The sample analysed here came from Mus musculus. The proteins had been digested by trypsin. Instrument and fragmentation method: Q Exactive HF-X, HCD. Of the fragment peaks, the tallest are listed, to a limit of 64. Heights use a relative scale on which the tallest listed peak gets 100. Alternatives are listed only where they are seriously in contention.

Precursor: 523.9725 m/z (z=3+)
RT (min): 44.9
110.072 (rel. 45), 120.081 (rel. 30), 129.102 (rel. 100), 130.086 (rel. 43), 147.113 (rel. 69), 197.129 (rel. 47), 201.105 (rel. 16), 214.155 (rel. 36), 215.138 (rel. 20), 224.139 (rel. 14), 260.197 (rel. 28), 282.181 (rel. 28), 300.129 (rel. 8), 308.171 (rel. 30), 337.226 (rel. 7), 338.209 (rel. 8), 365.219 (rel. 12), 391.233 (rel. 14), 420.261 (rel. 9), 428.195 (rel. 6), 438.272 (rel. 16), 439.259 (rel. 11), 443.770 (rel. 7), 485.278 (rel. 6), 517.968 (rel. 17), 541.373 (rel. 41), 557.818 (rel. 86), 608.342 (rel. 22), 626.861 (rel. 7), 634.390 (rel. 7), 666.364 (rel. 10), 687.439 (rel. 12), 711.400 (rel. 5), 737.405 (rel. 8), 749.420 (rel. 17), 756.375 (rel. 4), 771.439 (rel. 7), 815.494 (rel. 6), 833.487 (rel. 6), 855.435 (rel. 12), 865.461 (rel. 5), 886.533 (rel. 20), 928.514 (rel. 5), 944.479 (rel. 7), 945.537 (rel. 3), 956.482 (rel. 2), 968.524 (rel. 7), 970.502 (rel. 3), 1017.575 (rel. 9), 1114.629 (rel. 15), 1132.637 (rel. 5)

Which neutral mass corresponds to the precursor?
1568.896 Da [(m/z − 1.00728) × 3].

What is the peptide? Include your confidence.
QILTPMAQKEAVIK
Match probability: 0.99

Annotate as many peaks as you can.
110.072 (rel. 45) n/a, 120.081 (rel. 30) n/a, 129.102 (rel. 100) y1-H2O+, 130.086 (rel. 43) y1-NH3+, 147.113 (rel. 69) y1+, 197.129 (rel. 47) int LT-H2O, 201.105 (rel. 16) n/a, 214.155 (rel. 36) a2+, 215.138 (rel. 20) int LT, 224.139 (rel. 14) b2-H2O+, 260.197 (rel. 28) y2+, 282.181 (rel. 28) n/a, 300.129 (rel. 8) n/a, 308.171 (rel. 30) n/a, 337.226 (rel. 7) b3-H2O+, 338.209 (rel. 8) b3-NH3+, 365.219 (rel. 12) n/a, 391.233 (rel. 14) n/a, 420.261 (rel. 9) n/a, 428.195 (rel. 6) int PMAQ, 438.272 (rel. 16) b4-H2O+, 439.259 (rel. 11) b4-NH3+, 443.770 (rel. 7) y8++, 485.278 (rel. 6) n/a, 517.968 (rel. 17) p-H2O+++, 541.373 (rel. 41) n/a, 557.818 (rel. 86) y10++, 608.342 (rel. 22) y11++, 626.861 (rel. 7) n/a, 634.390 (rel. 7) n/a, 666.364 (rel. 10) b6-H2O+, 687.439 (rel. 12) y6+, 711.400 (rel. 5) n/a, 737.405 (rel. 8) b7-H2O+, 749.420 (rel. 17) n/a, 756.375 (rel. 4) n/a, 771.439 (rel. 7) n/a, 815.494 (rel. 6) y7+, 833.487 (rel. 6) n/a, 855.435 (rel. 12) n/a, 865.461 (rel. 5) b8-H2O+, 886.533 (rel. 20) y8+, 928.514 (rel. 5) n/a, 944.479 (rel. 7) n/a, 945.537 (rel. 3) n/a, 956.482 (rel. 2) n/a, 968.524 (rel. 7) n/a, 970.502 (rel. 3) n/a, 1017.575 (rel. 9) y9+, 1114.629 (rel. 15) y10+, 1132.637 (rel. 5) n/a
Probable second peptide in the scan: NGQDLGVAFK (2+), giving b3+ 300.129, y3+ 365.219, y6+ 634.390, y7+ 749.420